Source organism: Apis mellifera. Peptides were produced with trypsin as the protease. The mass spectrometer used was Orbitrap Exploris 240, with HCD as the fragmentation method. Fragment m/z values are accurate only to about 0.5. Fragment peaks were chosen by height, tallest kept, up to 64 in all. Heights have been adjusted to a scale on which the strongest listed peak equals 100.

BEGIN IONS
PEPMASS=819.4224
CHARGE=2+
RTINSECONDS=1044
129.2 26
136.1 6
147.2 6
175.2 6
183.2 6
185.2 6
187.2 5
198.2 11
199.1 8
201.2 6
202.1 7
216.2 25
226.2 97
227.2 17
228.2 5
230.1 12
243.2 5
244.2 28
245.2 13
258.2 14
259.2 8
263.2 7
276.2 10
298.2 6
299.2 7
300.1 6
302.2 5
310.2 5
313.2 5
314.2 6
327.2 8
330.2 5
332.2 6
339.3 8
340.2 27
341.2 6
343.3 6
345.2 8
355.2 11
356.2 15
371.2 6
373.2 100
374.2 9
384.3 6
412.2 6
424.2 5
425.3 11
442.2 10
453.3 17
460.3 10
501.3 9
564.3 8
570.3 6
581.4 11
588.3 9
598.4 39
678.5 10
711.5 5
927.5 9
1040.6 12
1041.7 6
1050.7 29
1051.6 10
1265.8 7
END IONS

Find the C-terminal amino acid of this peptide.
Glutamate, E.

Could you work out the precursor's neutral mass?
The expression (m/z − 1.00728) × 2 evaluates to 1636.830 Da.

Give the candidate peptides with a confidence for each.
AGDESKPELLPKPQE - 0.99

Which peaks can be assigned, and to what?
129.2 b2, 216.2 a3, 226.2 b3-H2O, 244.2 b3, 258.2 y2-H2O, 276.2 y2, 343.3 b7²⁺, 345.2 a4, 355.2 b4-H2O, 356.2 y3-NH3, 373.2 y3 or b4, 442.2 b5-H2O, 460.3 b5, 501.3 y4, 570.3 b6-H2O, 581.4 y5-NH3, 588.3 b6, 598.4 y5, 711.5 y6, 927.5 b9, 1040.6 b10, 1041.7 b10 isotope, 1050.7 y9, 1051.6 y9 isotope

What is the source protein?
Neurofilament heavy polypeptide (LOC725960, A0A7M7FZR7), residues 474 to 488 (not unique: other genes encoding it, 1).

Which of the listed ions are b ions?
b2, b3, b5, b6, b7, b9 and b10.

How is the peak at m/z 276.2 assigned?
The ion y2 accounts for m/z 276.2: the last 2 residues (QE), charge 1+.

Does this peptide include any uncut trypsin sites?
Missed cleavages: none.